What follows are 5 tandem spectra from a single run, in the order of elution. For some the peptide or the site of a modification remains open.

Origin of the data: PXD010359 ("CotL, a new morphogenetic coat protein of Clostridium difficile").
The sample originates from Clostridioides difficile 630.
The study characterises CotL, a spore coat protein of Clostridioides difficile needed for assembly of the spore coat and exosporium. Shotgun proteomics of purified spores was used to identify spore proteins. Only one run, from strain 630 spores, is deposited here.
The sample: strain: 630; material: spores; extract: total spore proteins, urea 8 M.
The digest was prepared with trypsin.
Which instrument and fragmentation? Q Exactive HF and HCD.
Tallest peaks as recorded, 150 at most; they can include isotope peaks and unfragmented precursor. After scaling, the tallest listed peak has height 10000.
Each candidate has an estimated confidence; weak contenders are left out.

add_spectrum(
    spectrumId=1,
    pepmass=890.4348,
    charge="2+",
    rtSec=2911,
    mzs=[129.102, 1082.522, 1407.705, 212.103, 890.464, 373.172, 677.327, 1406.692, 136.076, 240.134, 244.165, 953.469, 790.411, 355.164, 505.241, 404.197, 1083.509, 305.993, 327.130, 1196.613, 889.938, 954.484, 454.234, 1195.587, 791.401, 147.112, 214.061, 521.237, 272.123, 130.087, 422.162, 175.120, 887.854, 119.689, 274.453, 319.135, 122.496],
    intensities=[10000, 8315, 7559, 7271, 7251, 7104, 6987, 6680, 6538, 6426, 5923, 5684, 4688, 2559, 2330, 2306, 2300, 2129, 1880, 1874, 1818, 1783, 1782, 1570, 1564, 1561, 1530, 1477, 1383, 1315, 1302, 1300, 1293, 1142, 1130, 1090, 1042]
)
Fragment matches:
- y1 +K, 147.112
- y2 +P, 244.165
- y3 +C[+57.0215], 404.197
- y4 +T, 505.241
- y6 +AT, 677.327
- y7 +L, 790.411
- y8 +Y, 953.469
- y9 +E, 1082.522
- y10 +I, 1195.587
- y12 +PN, 1406.692
- b3 +EKD, 373.172
- y1-H2O, 129.102
- y1-NH3, 130.087
- b2-H2O, 240.134
- b3-H2O, 355.164
- prec^2, 889.938
- int PN, 212.103
- int DPN, 327.130
- imm. Y, 136.076
- y12 iso1, 1407.705
Interpretation: EKDPNIEYLATTC[+57.0215]PK as its M+1 isotope
How sure: firm, 99%
Protein match: Maltose-6'-phosphate glucosidase (CD630_08640, Q18A53); Organism: Clostridioides difficile

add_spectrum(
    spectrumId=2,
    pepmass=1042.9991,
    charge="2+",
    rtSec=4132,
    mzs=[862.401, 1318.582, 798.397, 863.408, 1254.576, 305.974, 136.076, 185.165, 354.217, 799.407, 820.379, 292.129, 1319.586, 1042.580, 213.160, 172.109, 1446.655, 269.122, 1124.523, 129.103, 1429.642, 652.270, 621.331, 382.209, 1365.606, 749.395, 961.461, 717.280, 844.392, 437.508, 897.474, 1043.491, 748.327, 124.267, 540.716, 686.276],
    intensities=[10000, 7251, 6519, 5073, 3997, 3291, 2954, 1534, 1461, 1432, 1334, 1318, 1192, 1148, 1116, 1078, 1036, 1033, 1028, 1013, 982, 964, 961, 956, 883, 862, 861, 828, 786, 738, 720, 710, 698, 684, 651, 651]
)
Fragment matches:
- y5, 652.270
- y7 +PI, 862.401
- b2 +IV, 213.160
- b9, 961.461
- b10 +Y, 1124.523
- y1-H2O, 129.103
- y6-NH3, 748.327
- y7-CH4SO, 798.397
- y7-H2O, 844.392
- y8-CH4SO, 897.474
- a2, 185.165
- imm. Y, 136.076
- y7-CH4SO iso1, 799.407
- y7 iso1, 863.408
Interpretation: IVYQGGDN[+0.9840]LYVPIDQM[+15.9949]DK
How sure: tentative, 45%
Close rivals: IVYQGGDNLYVPIDQM[+15.9949]DK as its M+1 isotope (speculative, 30%); IVYQ[+0.9840]GGDNLYVPIDQM[+15.9949]DK (speculative, 15%); something else (speculative, 10%)
Either deamidation, or the instrument picked a heavier isotope.
Protein match: Transcription-repair-coupling factor (mfd, Q181A0); Organism: Clostridioides difficile

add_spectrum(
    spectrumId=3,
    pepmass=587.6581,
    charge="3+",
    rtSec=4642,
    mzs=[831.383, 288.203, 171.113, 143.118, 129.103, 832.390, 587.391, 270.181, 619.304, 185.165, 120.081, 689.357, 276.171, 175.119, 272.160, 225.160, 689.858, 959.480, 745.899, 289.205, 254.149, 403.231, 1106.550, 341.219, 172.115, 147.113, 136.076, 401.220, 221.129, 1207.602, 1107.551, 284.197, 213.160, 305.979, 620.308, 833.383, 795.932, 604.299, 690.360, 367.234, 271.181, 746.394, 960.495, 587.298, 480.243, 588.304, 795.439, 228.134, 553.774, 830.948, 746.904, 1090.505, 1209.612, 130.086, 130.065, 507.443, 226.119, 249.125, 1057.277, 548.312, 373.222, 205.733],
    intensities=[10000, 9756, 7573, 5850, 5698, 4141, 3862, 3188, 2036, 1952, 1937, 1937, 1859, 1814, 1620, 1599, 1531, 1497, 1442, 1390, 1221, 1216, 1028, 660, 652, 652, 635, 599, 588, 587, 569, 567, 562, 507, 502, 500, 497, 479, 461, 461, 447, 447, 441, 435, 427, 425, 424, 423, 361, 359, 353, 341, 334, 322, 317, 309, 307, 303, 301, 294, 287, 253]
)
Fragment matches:
- y1 +R, 175.119
- y2 +I, 288.203
- y3 +D, 403.231
- y5 +TD, 619.304
- y7 +PD, 831.383
- y8 +K, 959.480
- y8^2, 480.243
- y9 +F, 1106.550
- y9^2, 553.774
- y10 +T, 1207.602
- y10^2, 604.299
- y12^2 +GL, 689.357
- y13^2 +L, 745.899
- y14^2 +V, 795.439
- y15^2 +A, 830.948
- b2 +VA, 171.113
- b3 +V, 270.181
- a2, 143.118
- int VL-CO, 185.165
- int VL, 213.160
- int TF-CO, 221.129
- int TF, 249.125
- int GLT-H2O, 254.149
- int GLT, 272.160
- int FK, 276.171
- int AVL, 284.197
- int AVLG, 341.219
- int FKP, 373.222
- imm. F, 120.081
- b2 iso1, 172.115
- b3 iso1, 271.181
- y2 iso1, 289.205
- y5 iso1, 620.308
- y12^2 iso1, 689.858
- y12^2 iso2, 690.360
- y13^2 iso1, 746.394
- y7 iso1, 832.390
- y9 iso1, 1107.551
Interpretation: VAVLGLTFKPDTDDIR as its M+1 isotope
How sure: firm, 99%
Protein match: UDP-glucose 6-dehydrogenase (rkpK, Q183L0); Organism: Clostridioides difficile

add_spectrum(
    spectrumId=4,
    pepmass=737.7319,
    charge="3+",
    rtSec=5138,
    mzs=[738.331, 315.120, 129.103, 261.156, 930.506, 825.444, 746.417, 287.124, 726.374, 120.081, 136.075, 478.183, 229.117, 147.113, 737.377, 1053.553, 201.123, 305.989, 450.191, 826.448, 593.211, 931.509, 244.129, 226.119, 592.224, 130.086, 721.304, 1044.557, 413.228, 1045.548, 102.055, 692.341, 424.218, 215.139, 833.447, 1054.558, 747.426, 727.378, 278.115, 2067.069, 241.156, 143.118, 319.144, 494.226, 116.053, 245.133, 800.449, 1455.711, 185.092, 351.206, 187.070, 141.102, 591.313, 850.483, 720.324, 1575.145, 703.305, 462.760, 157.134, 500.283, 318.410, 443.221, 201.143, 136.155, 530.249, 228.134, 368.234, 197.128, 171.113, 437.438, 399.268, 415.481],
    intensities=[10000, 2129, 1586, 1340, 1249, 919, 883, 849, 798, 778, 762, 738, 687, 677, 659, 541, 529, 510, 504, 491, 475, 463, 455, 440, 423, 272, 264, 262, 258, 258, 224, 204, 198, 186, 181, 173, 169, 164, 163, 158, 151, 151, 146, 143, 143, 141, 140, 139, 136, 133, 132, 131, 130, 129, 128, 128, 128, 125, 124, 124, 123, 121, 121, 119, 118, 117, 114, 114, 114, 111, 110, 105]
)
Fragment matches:
- y1 +K, 147.113
- y3 +FG, 351.206
- y7, 746.417
- y8 +S, 833.447
- y9 +P, 930.506
- y10 +N, 1044.557
- b5, 530.249
- b7 +PV, 726.374
- b8 +V, 825.444
- b8^2, 413.228
- b9^2 +V, 462.760
- b10 +E, 1053.553
- y1-H2O, 129.103
- y1-NH3, 130.086
- b2-NH3, 226.119
- imm. E, 102.055
- imm. F, 120.081
- b7 iso1, 727.378
- y7 iso1, 747.426
- b8 iso1, 826.448
- y9 iso1, 931.509
- b10 iso1, 1054.558
Interpretation: NKESAPVVVEINPSPANLFGK as its M+1 isotope
How sure: firm, 99%
Protein match: endopeptidase La (CD630_05640, Q189A7); Organism: Clostridioides difficile

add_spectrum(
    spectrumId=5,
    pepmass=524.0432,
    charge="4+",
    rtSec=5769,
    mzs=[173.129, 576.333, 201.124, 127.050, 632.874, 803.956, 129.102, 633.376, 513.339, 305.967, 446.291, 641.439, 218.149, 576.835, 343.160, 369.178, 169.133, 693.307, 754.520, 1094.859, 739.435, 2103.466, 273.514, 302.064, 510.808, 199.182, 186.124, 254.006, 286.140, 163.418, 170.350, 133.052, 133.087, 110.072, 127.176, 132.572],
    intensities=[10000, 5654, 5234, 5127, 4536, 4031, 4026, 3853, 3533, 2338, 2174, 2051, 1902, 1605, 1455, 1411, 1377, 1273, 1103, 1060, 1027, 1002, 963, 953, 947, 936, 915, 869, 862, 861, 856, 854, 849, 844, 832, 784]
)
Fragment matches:
- y2 +AK, 218.149
- y5 +PVV, 513.339
- y6 +K, 641.439
- y7 +L, 754.520
- y8^2 +H, 446.291
- y9^2 +E, 510.808
- y10^2 +M, 576.333
- y11^2 +L, 632.874
- y13^2 +NV, 739.435
- y14^2 +E, 803.956
- b3 +GDI, 286.140
- y1-H2O, 129.102
- y2-NH3, 201.124
- b4-H2O, 369.178
- int VEN, 343.160
- imm. H, 110.072
- y10^2 iso1, 576.835
- y11^2 iso1, 633.376
Interpretation: GDITVENVLMEHLKPVVAK as its M+1 isotope
How sure: firm, 99%
Protein match: UDP-N-acetylglucosamine 1-carboxyvinyltransferase (murA, Q18CL1); Organism: Clostridioides difficile